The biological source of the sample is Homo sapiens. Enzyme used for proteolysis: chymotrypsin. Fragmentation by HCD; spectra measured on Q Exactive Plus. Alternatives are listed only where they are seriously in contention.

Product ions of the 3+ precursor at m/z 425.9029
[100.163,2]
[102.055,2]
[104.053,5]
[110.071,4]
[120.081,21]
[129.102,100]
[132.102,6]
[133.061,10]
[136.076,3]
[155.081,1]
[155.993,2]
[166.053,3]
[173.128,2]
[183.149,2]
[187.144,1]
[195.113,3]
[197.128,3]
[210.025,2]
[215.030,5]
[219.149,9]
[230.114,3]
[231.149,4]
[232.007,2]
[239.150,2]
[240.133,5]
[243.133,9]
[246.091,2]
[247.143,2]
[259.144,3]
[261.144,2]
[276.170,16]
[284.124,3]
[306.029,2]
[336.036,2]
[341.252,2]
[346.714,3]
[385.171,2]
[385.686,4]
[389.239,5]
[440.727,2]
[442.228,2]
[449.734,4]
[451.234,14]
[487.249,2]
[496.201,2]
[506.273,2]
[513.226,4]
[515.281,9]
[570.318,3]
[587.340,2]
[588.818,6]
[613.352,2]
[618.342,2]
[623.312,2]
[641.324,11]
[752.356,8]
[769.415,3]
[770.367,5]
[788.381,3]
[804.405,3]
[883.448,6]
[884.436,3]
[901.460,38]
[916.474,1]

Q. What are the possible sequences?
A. VFKPGETQKEL
Estimated confidence: secure, 99%
Runners-up: none close

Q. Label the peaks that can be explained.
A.
- 102.055: imm(E)
- 120.081: imm(F)
- 132.102: y1
- 219.149: a2
- 243.133: y2-H2O
- 247.143: b2
- 261.144: y2
- 284.124: int(PGE)
- 385.171: int(PGET)
- 389.239: y3
- 442.228: y8-H2O^2
- 451.234: y8^2
- 487.249: int(ETQK)
- 506.273: y9-H2O^2
- 513.226: int(PGETQ)
- 515.281: y9^2
- 588.818: y10^2
- 618.342: y5
- 641.324: b6-NH3
- 804.405: y7
- 883.448: y8-H2O
- 884.436: y8-NH3
- 901.460: y8

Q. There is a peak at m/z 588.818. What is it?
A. mz=588.818; ion=y10^2; description=the last 10 residues (FKPGETQKEL), charge 2+

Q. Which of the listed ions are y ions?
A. y1, y2, y3, y5, y7, y8, y9 and y10.

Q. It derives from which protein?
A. Sodium/calcium exchanger 2 (SLC8A2, Q9UPR5), residues 452 to 462.

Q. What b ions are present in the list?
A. b2.